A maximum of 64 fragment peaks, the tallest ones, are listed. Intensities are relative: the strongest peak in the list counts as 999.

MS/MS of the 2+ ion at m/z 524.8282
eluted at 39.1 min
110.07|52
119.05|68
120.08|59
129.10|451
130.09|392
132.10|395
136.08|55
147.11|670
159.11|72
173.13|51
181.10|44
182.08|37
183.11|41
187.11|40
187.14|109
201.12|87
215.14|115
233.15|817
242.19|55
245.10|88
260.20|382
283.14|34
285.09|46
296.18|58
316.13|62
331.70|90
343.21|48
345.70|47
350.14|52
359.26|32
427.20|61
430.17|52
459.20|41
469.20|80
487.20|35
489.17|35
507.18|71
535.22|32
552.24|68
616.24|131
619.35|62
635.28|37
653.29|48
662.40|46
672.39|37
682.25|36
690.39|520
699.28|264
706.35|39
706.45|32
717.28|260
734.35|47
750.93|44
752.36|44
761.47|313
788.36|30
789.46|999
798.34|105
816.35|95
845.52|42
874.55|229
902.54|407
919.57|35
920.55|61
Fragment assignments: 147.11 (y1+), 260.20 (y2+), 359.26 (y3+), 706.45 (y6+), 187.11 (b2+), 343.21 (b3+), 619.35 (b5+), 690.39 (b6+), 345.70 (b6++), 789.46 (b7+), 902.54 (b8+), 129.10 (y1-H2O+), 130.09 (y1-NH3+), 242.19 (y2-H2O+), 845.52 (y7-NH3+), 672.39 (b6-H2O+), 159.11 (a2+), 662.40 (a6+), 761.47 (a7+), 874.55 (a8+), 136.08 (Imm-Y)
Leading candidate: SVRYIAVLK - confident
Modified residues: none | Molecular formula: C49H85N13O12 | Intensity explained: 55% | Backbone bonds with an ion: 6 of 8 | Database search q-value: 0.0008 | Protein match: ER membrane protein complex subunit 1 (EMC1, Q8N766) | Location: 139-147 | Taxon: Homo sapiens | Measured neutral mass: 1047.642 Da | Stretches of unproven order: S1-V2, Y4-I5

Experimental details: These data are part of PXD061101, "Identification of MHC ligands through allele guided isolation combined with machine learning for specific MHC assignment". Source organism: Homo sapiens. Sample conditions: strain: LP-1; material: cell line MHC class I immunopeptides; extract: 20% acetonitrile C18 elution. The workflow contained no protease digestion step. The instrument in this experiment was Q Exactive; ions were fragmented by HCD.